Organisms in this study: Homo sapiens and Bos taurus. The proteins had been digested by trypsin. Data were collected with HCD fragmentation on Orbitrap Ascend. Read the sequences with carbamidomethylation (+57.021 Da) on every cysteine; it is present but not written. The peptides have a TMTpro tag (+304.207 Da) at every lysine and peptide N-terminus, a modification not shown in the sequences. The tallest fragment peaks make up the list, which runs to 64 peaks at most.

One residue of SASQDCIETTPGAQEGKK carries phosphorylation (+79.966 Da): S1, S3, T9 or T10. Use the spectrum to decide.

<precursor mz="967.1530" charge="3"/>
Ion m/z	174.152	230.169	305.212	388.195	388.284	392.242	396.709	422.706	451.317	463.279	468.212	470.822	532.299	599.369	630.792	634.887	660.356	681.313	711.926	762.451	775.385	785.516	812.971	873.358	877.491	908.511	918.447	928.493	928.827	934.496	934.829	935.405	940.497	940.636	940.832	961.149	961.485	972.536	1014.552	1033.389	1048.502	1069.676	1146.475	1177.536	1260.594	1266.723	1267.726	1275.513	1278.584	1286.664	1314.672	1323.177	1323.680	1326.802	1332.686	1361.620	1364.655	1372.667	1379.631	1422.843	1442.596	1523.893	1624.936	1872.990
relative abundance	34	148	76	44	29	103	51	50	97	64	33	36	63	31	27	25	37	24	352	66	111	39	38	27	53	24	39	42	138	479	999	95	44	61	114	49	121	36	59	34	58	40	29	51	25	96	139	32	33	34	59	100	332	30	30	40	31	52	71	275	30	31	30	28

Agreement with b1 at 392.242 and b2 at 463.279 is found for S3 but not for S1. The fragment evidence, y10++ at 812.971, y11++ at 877.491 and b6 at 1033.389, agrees with S3 but not with T9. The assignment to S3 agrees with y9++ at 762.451, y10++ at 812.971 and y11++ at 877.491, while the assignment to T10 does not. It is on S3, making the peptide SAS(ph)QDCIETTPGAQEGKK.

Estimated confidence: 99%
Marked peaks:
451.32 → y1
940.64 → y3
470.82 → y3++
1069.68 → y4
599.37 → y5++
634.89 → y6++
1422.84 → y8
711.93 → y8++
1523.89 → y9
762.45 → y9++
1624.94 → y10
812.97 → y10++
877.49 → y11++
392.24 → b1
463.28 → b2
873.36 → b5
1033.39 → b6
1146.48 → b7
1275.51 → b8
532.30 → b3-H3PO4
660.36 → b4-H3PO4
775.39 → b5-H3PO4
935.41 → b6-H3PO4
1048.50 → b7-H3PO4
1177.54 → b8-H3PO4
1278.58 → b9-H3PO4
1379.63 → b10-H3PO4
934.50 → p-H3PO4+++
961.15 → p-H2O+++
961.49 → p-NH3+++
305.21 → cleaved tag
934.83 → p-H3PO4+++ isotope